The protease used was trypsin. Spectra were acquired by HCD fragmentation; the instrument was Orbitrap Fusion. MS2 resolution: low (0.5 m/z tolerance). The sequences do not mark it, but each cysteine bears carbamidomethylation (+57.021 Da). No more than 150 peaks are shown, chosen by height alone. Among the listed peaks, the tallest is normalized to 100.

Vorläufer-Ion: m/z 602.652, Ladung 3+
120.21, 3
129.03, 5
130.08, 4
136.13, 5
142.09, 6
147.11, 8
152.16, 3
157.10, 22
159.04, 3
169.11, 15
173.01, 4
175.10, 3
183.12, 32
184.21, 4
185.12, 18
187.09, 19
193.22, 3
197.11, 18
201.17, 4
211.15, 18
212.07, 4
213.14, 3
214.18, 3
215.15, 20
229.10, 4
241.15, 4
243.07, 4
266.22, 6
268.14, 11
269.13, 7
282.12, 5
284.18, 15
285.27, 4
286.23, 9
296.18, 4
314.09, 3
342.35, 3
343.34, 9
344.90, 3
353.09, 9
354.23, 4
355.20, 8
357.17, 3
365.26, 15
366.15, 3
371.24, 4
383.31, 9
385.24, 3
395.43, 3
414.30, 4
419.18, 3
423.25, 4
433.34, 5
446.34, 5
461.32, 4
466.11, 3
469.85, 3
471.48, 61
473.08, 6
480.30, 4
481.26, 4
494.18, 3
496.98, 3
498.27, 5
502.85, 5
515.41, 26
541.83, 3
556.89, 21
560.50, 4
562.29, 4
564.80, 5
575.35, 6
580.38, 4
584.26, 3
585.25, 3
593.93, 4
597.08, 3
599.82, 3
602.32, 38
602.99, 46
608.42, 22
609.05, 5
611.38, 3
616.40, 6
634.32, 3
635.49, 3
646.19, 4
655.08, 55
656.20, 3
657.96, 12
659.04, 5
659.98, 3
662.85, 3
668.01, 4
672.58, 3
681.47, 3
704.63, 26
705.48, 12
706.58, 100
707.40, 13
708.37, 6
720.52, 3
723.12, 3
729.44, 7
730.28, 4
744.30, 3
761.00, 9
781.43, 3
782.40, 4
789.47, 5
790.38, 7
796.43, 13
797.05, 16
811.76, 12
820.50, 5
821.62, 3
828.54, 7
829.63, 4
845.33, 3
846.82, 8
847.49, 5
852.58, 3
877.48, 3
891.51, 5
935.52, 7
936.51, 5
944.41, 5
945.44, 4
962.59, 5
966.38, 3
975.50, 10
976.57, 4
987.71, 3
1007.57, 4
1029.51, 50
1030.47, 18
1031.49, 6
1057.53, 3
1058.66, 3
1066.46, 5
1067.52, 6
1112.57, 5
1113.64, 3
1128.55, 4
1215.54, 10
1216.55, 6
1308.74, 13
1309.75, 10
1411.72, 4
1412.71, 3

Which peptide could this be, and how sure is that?
* ALPLPVSVPSHCELMR (prob. 99%)

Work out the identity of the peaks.
175.10 [y1 +R], 419.18 [y3 +LM], 845.33 [y6 +HCE], 1029.51 [y8 +PS], 515.41 [y8²⁺], 1128.55 [y9 +V], 1215.54 [y10 +S], 608.42 [y10²⁺], 657.96 [y11²⁺ +V], 1411.72 [y12 +P], 706.58 [y12²⁺], 471.48 [y12³⁺], 811.76 [y14²⁺ +PL], 185.12 [b2 +AL], 282.12 [b3 +P], 157.10 [a2 or y1-H2O], 1030.47 [y8 13C], 1216.55 [y10 13C], 1412.71 [y12 13C]